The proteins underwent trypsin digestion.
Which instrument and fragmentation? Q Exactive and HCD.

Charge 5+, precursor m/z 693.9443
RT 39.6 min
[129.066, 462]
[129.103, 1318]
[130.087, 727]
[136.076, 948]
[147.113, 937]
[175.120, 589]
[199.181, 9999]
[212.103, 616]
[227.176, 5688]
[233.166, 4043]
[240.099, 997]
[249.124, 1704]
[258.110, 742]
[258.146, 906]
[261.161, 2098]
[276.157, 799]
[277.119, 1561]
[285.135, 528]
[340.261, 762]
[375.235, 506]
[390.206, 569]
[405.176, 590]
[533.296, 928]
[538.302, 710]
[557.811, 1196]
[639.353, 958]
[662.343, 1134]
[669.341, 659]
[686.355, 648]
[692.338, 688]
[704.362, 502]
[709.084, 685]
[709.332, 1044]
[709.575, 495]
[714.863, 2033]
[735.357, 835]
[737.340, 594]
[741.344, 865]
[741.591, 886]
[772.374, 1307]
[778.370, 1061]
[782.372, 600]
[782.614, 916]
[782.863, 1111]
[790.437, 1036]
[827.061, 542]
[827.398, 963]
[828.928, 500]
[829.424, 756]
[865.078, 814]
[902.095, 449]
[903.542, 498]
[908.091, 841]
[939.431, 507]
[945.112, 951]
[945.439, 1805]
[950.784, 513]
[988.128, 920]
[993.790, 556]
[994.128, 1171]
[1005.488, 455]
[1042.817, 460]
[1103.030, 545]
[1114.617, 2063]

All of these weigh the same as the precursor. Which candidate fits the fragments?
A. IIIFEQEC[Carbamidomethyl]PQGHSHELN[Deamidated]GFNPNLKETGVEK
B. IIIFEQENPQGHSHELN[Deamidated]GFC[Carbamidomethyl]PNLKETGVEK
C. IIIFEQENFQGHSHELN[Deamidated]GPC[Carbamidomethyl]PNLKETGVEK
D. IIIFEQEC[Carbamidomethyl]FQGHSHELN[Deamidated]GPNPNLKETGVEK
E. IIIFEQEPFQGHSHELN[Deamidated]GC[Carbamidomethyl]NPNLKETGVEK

C
Matched fragment ions of the b and y series: 14 for A, 15 for B, 21 for C, 14 for D and 14 for E.

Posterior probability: 98%
Ion assignments:
  199.18 a(2)
  227.18 b(2)
  233.17 IF-CO internal
  261.16 IF internal
  1114.62 y(10)
  714.86 y(13)++
  249.12 FE-CO internal
  277.12 FE internal
  129.10 y(1)-H2O
  772.37 b(13)++
  557.81 y(10)++
  994.13 y(26)+++ isotope
  662.34 y(6)
  790.44 y(7)
  240.10 EQ-H2O internal
  827.40 y(22)+++ isotope
  147.11 y(1)
  533.30 y(5)
  258.15 y(2)-H2O
  908.09 y(24)+++
  735.36 y(20)+++
  865.08 y(23)+++
  276.16 y(2)
  340.26 b(3)
  829.42 y(15)++ isotope
  258.11 EQ internal
  130.09 y(1)-NH3
  686.36 y(12)++
  212.10 PN internal
  405.18 FEQ internal
  390.21 IFE internal
  993.79 y(26)+++
  827.06 y(22)+++
  950.78 y(25)+++
  828.93 y(15)++
  1042.82 y(27)+++
  1005.49 y(18)++